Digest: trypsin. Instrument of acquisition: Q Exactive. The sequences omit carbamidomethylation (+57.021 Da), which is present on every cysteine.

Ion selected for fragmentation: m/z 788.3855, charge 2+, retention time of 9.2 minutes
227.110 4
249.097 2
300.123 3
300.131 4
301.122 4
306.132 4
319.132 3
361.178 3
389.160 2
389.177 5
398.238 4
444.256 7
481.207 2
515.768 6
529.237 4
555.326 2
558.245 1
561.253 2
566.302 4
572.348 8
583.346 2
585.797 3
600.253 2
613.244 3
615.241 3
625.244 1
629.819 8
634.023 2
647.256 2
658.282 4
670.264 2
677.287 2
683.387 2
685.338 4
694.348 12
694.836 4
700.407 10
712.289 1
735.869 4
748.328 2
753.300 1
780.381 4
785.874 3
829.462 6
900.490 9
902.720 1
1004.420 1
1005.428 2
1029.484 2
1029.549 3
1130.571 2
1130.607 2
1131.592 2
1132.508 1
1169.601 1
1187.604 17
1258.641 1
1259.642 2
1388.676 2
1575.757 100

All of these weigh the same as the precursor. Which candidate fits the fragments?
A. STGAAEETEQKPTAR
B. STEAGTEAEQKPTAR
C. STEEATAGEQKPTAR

Which one? B, STEAGTEAEQKPTAR.

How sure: almost certain
Fragment assignments: y4 (444.256); y5 (572.348); y6 (700.407); y7 (829.462); y8 (900.490); y9 (1029.549); y10 (1130.571); y11 (1187.604); y12 (1258.641); y12(2+) (629.819); y13(2+) (694.348); b4 (389.160); b10 (1004.420); b11 (1132.508); y5-NH3 (555.326); y6-NH3 (683.387); y11-H2O (1169.601); y11-NH3(2+) (585.797); y13-H2O(2+) (685.338); y14-H2O(2+) (735.869); b3-H2O (300.123); b11-NH3(2+) (558.245); p (1575.757); internal-KPTA (398.238)